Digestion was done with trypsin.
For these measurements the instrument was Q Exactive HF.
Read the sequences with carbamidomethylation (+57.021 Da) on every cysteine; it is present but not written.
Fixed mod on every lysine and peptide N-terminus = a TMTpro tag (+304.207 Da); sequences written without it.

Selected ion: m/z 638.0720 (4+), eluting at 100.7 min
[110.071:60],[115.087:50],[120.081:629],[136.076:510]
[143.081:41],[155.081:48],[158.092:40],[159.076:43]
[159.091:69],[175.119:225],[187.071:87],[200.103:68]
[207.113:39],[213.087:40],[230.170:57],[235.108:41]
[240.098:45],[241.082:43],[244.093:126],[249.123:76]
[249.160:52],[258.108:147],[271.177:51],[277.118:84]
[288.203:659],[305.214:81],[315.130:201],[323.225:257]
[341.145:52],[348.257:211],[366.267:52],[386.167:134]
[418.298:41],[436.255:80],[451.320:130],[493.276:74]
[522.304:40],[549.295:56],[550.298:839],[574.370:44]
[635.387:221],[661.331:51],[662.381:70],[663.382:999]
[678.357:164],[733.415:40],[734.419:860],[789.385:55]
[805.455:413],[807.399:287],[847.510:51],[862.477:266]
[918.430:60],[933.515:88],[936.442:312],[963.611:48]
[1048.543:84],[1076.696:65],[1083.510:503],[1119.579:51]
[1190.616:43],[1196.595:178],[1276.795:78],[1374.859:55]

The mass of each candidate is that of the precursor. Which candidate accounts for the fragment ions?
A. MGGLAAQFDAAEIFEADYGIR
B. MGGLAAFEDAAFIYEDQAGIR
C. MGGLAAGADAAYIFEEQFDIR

C fits best.

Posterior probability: 99%
Fragment annotation:
- internal-AA-CO, 115.087
- Imm-F, 120.081
- Imm-Y, 136.076
- internal-AA, 143.081
- y1-NH3, 158.092
- internal-AD-CO, 159.076
- y1, 175.119
- internal-AD, 187.071
- internal-AAG, 200.103
- internal-AY-CO, 207.113
- internal-AY, 235.108
- internal-EQ-H2O, 240.098
- internal-GAD, 244.093
- internal-FE-CO, 249.123
- internal-EQ, 258.108
- y2-NH3, 271.177
- internal-FE, 277.118
- y2, 288.203
- tag ion, 305.214
- internal-AGAD, 315.130
- b1, 436.255
- b2, 493.276
- a3, 522.304
- b3, 550.298
- a4, 635.387
- y5-NH3, 661.331
- b4, 663.382
- y5, 678.357
- b5, 734.419
- y6-H2O, 789.385
- b6, 805.455
- y6, 807.399
- b7, 862.477
- y7-H2O, 918.430
- b8, 933.515
- y7, 936.442
- b9, 1048.543
- y8, 1083.510
- b10, 1119.579
- b11, 1190.616
- y9, 1196.595